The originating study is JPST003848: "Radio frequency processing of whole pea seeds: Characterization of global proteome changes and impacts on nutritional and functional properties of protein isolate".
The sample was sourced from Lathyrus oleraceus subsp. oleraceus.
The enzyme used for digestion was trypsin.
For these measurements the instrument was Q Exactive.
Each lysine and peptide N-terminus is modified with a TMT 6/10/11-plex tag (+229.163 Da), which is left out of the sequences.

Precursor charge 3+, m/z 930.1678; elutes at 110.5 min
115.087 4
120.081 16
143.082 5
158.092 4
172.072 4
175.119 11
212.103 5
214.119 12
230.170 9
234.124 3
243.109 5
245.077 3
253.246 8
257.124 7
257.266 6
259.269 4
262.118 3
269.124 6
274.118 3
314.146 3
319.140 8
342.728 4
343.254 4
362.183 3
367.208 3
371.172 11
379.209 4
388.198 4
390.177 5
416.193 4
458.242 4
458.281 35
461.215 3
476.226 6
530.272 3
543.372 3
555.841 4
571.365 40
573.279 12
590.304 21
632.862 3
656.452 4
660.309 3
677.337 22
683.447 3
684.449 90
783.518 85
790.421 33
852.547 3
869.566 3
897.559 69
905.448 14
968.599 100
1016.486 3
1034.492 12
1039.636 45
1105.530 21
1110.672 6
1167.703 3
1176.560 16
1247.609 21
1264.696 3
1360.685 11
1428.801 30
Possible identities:
  IDILVNAAAGNFLAAAEDLSPNGFR: secure, 99%
Formula: C122[13C]4H199N32[15N]O38 | Theoretical neutral mass: 2787.4758 Da | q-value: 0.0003 | From protein: 2,4-dienoyl-CoA reductase [(3E)-enoyl-CoA-producing] (KIW84_044281, A0A9D5AV80) | Location: 90-114 | Species: Pisum sativum | Residues whose order the peaks leave open: N11-F12, P21-N22, G23-F24
What each peak is: [(115.087, "internal AA-CO"), (120.081, "imm(F)"), (143.082, "internal AA"), (158.092, "y1-NH3"), (172.072, "internal GN"), (175.119, "y1"), (212.103, "internal PN"), (214.119, "internal VN"), (230.170, "whole tag"), (234.124, "internal NF-CO"), (243.109, "internal AGN"), (245.077, "internal ED"), (257.124, "internal NAA"), (262.118, "internal NF"), (269.124, "internal PNG"), (314.146, "internal AAGN"), (319.140, "internal GNF"), (343.254, "b1"), (362.183, "y3-NH3"), (379.209, "y3"), (390.177, "internal AGNF"), (416.193, "internal PNGF"), (458.281, "b2"), (476.226, "y4-NH3"), (543.372, "a3"), (571.365, "b3"), (573.279, "y5-NH3"), (590.304, "y5"), (656.452, "a4"), (660.309, "y6-NH3"), (677.337, "y6"), (684.449, "b4"), (783.518, "b5"), (790.421, "y7"), (869.566, "a6"), (897.559, "b6"), (905.448, "y8"), (968.599, "b7"), (1016.486, "y9-H2O"), (1034.492, "y9"), (1039.636, "b8"), (1105.530, "y10"), (1110.672, "b9"), (1167.703, "b10"), (1176.560, "y11"), (1247.609, "y12"), (1360.685, "y13"), (1428.801, "b12")]